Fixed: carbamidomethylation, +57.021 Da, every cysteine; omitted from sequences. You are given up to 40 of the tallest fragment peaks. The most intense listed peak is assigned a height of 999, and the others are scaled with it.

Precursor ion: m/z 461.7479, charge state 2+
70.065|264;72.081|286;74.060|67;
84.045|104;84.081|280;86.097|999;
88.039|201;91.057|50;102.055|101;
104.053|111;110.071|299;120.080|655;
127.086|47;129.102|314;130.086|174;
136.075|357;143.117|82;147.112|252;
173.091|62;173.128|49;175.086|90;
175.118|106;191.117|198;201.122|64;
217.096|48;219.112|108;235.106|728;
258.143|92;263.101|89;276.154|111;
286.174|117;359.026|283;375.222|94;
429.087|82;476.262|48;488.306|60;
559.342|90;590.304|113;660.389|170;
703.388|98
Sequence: DFTALVEK [secure, 99%]
Elemental formula: C42H67N9O14
Calculated mass: 921.4807 Da
Precursor error: +0.5 ppm
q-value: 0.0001
Protein: AIG1-type G domain-containing protein (A0A671UBE0)
Residues: 924-931
Order taken from the database: D1-F2
Explained peaks: 147.112 -> y1; 276.154 -> y2; 375.222 -> y3; 488.306 -> y4; 559.342 -> y5; 660.389 -> y6; 263.101 -> b2; 129.102 -> y1-H2O; 130.086 -> y1-NH3; 258.143 -> y2-H2O; 88.039 -> a1; 235.106 -> a2; 173.091 -> int. TA; 286.174 -> int. TAL; 72.081 -> imm. V; 74.060 -> imm. T; 84.045 -> imm. E-H2O; 84.081 -> imm. K-NH3; 86.097 -> imm. L/I; 102.055 -> imm. E; 120.080 -> imm. F

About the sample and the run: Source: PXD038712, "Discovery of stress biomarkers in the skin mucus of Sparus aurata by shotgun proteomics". Source organism: Sparus aurata. Sample details: material: skin mucus; treatment: hypoxia. Protein cleavage by trypsin. The data come from Q Exactive.